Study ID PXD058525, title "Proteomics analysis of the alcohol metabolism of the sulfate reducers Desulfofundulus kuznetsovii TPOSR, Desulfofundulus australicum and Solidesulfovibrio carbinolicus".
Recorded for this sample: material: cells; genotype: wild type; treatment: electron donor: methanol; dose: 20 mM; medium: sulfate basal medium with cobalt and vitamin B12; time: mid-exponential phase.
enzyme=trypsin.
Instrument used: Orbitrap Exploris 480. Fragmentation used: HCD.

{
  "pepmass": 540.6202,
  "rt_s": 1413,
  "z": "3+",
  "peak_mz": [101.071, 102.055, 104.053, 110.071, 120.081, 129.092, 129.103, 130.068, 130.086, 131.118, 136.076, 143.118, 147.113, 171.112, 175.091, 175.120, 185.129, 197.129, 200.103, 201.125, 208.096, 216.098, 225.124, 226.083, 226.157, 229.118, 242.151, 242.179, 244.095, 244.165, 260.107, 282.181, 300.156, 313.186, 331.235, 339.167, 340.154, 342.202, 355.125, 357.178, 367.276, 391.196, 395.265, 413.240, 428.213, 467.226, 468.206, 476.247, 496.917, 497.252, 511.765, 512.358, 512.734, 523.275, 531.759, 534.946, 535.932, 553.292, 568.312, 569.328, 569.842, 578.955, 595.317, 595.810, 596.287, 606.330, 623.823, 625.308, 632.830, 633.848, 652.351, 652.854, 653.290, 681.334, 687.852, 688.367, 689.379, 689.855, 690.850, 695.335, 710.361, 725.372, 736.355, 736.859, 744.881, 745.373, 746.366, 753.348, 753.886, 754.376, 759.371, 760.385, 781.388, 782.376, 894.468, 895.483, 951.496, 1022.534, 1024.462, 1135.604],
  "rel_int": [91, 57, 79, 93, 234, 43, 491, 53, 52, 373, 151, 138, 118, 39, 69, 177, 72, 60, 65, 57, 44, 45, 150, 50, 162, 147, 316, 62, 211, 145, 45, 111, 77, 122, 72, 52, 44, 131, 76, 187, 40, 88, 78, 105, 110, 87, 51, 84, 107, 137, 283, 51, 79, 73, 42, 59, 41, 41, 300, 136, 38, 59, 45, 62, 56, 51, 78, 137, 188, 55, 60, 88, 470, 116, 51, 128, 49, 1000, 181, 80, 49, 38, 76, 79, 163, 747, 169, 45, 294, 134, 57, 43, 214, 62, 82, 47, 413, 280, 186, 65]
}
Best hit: LQNELAGLKGEYER (confidence 99%)
Modifications: none
Chemical formula: C70H114N20O24
Calculated monoisotopic mass: 1618.8315 Da
Bond coverage: 11 of 13
Protein: Uncharacterized protein (C3Y92_04010, A0A4P6HMV6)
Measured neutral mass: 1618.839 Da
Order not fixed by the main ion series: G10-E11, Y12-E13
Ion assignments:
| m/z | ion |
|---|---|
| 175.12 | y1 |
| 467.23 | y3 |
| 653.29 | y5 |
| 781.39 | y6 |
| 391.20 | y6^2 |
| 894.47 | y7 |
| 951.50 | y8 |
| 476.25 | y8^2 |
| 1022.53 | y9 |
| 511.77 | y9^2 |
| 1135.60 | y10 |
| 568.31 | y10^2 |
| 632.83 | y11^2 |
| 689.86 | y12^2 |
| 753.89 | y13^2 |
| 242.15 | b2 |
| 623.82 | y11-H2O^2 |
| 681.33 | y12-NH3^2 |
| 744.88 | y13-H2O^2 |
| 745.37 | y13-NH3^2 |
| 225.12 | b2-NH3 |
| 339.17 | b3-NH3 |
| 468.21 | b4-NH3 |
| 534.95 | p-NH3^3 |
| 143.12 | internal GL-CO |
| 171.11 | internal GL |
| 185.13 | internal LA |
| 216.10 | internal NE-CO |
| 226.08 | internal NE-H2O |
| 244.10 | internal NE |
| 357.18 | internal NEL |
| 428.21 | internal NELA |
| 101.07 | imm. Q |
| 102.06 | imm. E |
| 136.08 | imm. Y |